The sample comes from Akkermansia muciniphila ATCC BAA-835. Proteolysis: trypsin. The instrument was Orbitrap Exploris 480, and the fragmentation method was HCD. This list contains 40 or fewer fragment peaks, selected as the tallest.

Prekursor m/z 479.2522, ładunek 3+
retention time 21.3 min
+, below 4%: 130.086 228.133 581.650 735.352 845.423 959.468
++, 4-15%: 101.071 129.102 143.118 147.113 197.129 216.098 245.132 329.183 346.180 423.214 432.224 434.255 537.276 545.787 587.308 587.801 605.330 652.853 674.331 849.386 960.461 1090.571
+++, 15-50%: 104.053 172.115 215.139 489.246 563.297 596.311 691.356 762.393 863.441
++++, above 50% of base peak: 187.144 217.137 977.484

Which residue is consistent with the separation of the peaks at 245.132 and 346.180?
The observed gap, 101.048, agrees with the residue mass of threonine (T), 101.048.

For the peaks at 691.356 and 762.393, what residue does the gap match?
A gap of 71.037 fits alanine (A), residue mass 71.037.

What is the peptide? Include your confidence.
MITLNTAQEMRK 0.99

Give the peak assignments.
101.071 is imm(Q) | 104.053 is imm(M) | 129.102 is y1-H2O | 130.086 is y1-NH3 | 147.113 is y1 | 187.144 is IT-CO internal | 197.129 is IT-H2O internal | 215.139 is IT internal | 216.098 is NT internal | 217.137 is a2 | 228.133 is LN internal | 245.132 is b2 | 329.183 is TLN internal | 346.180 is b3 | 432.224 is y7++ | 434.255 is y3 | 489.246 is y8++ | 537.276 is y9-NH3++ | 545.787 is y9++ | 563.297 is y4 | 587.308 is y10-H2O++ | 587.801 is y10-NH3++ | 596.311 is y10++ | 652.853 is y11++ | 674.331 is y5-NH3 | 691.356 is y5 | 762.393 is y6 | 845.423 is y7-H2O | 863.441 is y7 | 959.468 is y8-H2O | 960.461 is y8-NH3 | 977.484 is y8 | 1090.571 is y9

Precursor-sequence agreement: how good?
The theoretical m/z is 479.2514, which gives an error of +1.7 ppm.

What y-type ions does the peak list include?
y1, y3, y4, y5, y6, y7, y8, y9, y10 and y11.

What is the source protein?
N-acylglucosamine 2-epimerase (Amuc_1947, B2UNP4), residues 178 to 189.

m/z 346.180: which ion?
The ion at m/z 346.180 is b3, corresponding to the first 3 residues (MIT), charge 1+.